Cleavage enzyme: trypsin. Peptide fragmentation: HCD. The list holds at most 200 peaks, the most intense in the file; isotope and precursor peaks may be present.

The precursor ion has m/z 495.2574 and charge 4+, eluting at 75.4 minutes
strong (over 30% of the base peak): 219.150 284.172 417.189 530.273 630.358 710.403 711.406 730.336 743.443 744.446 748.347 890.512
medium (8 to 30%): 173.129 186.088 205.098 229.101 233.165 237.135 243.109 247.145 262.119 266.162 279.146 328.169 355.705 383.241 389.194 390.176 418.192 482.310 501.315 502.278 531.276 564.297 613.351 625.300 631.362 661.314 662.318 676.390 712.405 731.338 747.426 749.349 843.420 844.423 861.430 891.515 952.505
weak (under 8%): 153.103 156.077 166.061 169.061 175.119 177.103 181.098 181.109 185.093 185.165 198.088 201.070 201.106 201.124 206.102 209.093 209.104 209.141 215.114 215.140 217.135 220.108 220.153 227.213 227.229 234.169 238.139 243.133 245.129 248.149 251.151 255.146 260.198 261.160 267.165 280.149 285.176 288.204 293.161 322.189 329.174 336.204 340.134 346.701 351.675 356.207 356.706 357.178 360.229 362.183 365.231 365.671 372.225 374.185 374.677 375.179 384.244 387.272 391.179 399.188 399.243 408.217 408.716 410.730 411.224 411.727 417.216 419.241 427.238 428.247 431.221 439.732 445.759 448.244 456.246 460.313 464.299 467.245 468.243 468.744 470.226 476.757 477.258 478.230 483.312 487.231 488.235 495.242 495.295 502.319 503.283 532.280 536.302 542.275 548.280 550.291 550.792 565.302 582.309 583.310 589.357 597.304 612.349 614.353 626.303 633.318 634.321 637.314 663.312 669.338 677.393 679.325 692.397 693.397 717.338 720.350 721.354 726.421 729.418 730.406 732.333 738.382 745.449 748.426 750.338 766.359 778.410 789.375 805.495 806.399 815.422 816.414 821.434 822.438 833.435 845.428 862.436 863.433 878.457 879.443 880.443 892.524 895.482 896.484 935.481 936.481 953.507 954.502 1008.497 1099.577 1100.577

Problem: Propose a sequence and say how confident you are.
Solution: EPAHLMSLFGGQPMVVHK (0.99)

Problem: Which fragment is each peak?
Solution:
* 209.093 = b2-H2O
* 243.109 = internal-GGQ
* 262.119 = internal-FGG
* 266.162 = y2-H2O
* 267.165 = y2-H2O isotope
* 284.172 = y2
* 285.176 = y2 isotope
* 322.189 = internal-AHL
* 328.169 = internal-PMV
* 329.174 = internal-PMV isotope
* 336.204 = internal-VVH
* 355.705 = y6++
* 356.207 = y6++ isotope
* 356.706 = y6++ 2nd isotope
* 365.231 = y3-H2O
* 374.677 = b7-H2O++
* 375.179 = b7-H2O++ isotope
* 383.241 = y3
* 384.244 = y3 isotope
* 390.176 = internal-FGGQ
* 391.179 = internal-FGGQ isotope
* 411.224 = y7-NH3++
* 411.727 = y7-NH3++ isotope
* 417.189 = b4-H2O
* 418.192 = b4-H2O isotope
* 419.241 = internal-PAHL
* 427.238 = internal-PMVV
* 431.221 = b8-H2O++
* 439.732 = y8-NH3++
* 448.244 = y8++
* 464.299 = y4-H2O
* 467.245 = internal-MVVH
* 468.243 = y9-NH3++
* 468.744 = y9-NH3++ isotope
* 476.757 = y9++
* 477.258 = y9++ isotope
* 482.310 = y4
* 483.312 = y4 isotope
* 530.273 = b5-H2O
* 531.276 = b5-H2O isotope
* 532.280 = b5-H2O 2nd isotope
* 542.275 = b10++
* 548.280 = b5
* 550.291 = y10++
* 550.792 = y10++ isotope
* 564.297 = internal-PMVVH
* 565.302 = internal-PMVVH isotope
* 613.351 = y5
* 614.353 = y5 isotope
* 637.314 = internal-PAHLMS
* 661.314 = b6-H2O
* 662.318 = b6-H2O isotope
* 679.325 = b6
* 710.403 = y6
* 711.406 = y6 isotope
* 712.405 = y6 2nd isotope
* 748.347 = b7-H2O
* 749.349 = b7-H2O isotope
* 766.359 = b7
* 821.434 = y7-NH3
* 822.438 = y7-NH3 isotope
* 861.430 = b8-H2O
* 862.436 = b8-H2O isotope
* 863.433 = b8-H2O 2nd isotope
* 878.457 = y8-NH3
* 879.443 = b8
* 880.443 = b8 isotope
* 895.482 = y8
* 896.484 = y8 isotope
* 935.481 = y9-NH3
* 936.481 = y9-NH3 isotope
* 952.505 = y9
* 953.507 = y9 isotope
* 954.502 = y9 2nd isotope
* 1008.497 = b9-H2O
* 1099.577 = y10
* 1100.577 = y10 isotope
Another precursor seems to contribute: KYDAFLASESLIK, charge 3, m/z 495.61; its peaks: y2 260.198, y4 460.313, b4 478.230, y5 589.357, b5 625.300, y6 676.390, b6 738.382, y7 747.426